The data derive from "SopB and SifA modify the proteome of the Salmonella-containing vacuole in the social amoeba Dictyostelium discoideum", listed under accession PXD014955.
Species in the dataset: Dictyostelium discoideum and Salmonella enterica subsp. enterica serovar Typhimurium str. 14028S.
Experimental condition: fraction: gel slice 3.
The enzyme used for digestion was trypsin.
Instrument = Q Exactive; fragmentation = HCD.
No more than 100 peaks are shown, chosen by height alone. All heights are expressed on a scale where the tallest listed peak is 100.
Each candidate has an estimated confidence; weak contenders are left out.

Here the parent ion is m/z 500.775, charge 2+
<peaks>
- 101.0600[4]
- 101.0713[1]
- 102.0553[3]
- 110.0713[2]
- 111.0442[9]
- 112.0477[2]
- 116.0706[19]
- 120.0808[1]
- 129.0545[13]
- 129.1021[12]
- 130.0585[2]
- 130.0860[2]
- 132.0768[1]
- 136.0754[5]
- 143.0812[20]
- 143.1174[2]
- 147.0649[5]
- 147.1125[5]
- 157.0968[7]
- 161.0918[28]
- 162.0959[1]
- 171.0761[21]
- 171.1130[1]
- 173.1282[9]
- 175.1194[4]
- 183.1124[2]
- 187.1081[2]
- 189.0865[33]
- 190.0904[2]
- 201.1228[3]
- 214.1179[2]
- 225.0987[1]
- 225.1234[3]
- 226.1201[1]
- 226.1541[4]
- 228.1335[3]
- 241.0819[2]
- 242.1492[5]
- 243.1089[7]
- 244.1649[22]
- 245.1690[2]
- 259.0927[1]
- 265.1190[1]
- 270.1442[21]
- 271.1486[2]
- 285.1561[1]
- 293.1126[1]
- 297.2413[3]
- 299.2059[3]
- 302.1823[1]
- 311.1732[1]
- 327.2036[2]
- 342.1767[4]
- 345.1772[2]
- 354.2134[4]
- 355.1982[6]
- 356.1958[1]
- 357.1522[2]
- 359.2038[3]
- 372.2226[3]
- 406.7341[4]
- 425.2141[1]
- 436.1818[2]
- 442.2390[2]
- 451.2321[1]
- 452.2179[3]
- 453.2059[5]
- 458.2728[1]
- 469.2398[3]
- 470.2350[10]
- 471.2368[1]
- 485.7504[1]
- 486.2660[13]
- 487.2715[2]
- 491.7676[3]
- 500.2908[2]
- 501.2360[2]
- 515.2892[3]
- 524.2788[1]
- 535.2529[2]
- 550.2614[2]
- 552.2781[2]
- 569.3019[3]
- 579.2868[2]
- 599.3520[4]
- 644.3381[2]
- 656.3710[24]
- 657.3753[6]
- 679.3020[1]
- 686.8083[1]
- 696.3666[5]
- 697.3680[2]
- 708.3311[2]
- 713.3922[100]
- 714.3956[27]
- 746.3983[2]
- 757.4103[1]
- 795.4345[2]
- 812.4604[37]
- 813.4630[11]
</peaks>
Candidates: {"STVGGINQPK": "99%"}
Modifications: none; Calculated monoisotopic mass: 999.5349 Da; Explained intensity: 72%; Bond coverage: 8 of 9; From protein: 2-oxoglutarate dehydrogenase, mitochondrial (ogdh, Q54JE4); Neutral mass: 999.535 Da; Order not shown by the fragments: S1-T2
Ions assigned: 147.1125: y1, 244.1649: y2, 372.2226: y3, 486.2660: y4, 599.3520: y5, 656.3710: y6, 713.3922: y7, 812.4604: y8, 406.7341: y8++, 189.0865: b2, 345.1772: b4, 129.1021: y1-H2O, 130.0860: y1-NH3, 226.1541: y2-H2O, 354.2134: y3-H2O, 355.1982: y3-NH3, 469.2398: y4-NH3, 696.3666: y7-NH3, 795.4345: y8-NH3, 171.0761: b2-H2O, 270.1442: b3-H2O, 161.0918: a2, 491.7676: precursor-H2O++, 143.1174: GI-CO internal, 157.0968: VG internal, 171.1130: GI internal, 173.1282: TV-CO internal, 183.1124: TV-H2O internal, 201.1228: TV internal, 214.1179: VGG internal, 226.1201: QP internal, 228.1335: IN internal, 243.1089: NQ internal, 285.1561: GIN internal, 327.2036: VGGI internal, 342.1767: GGIN internal, 101.0713: imm. Q, 162.0959: a2 M+1, 190.0904: b2 M+1, 245.1690: y2 M+1, 271.1486: b3-H2O M+1, 487.2715: y4 M+1, 657.3753: y6 M+1, 697.3680: y7-NH3 M+1, 714.3956: y7 M+1, 813.4630: y8 M+1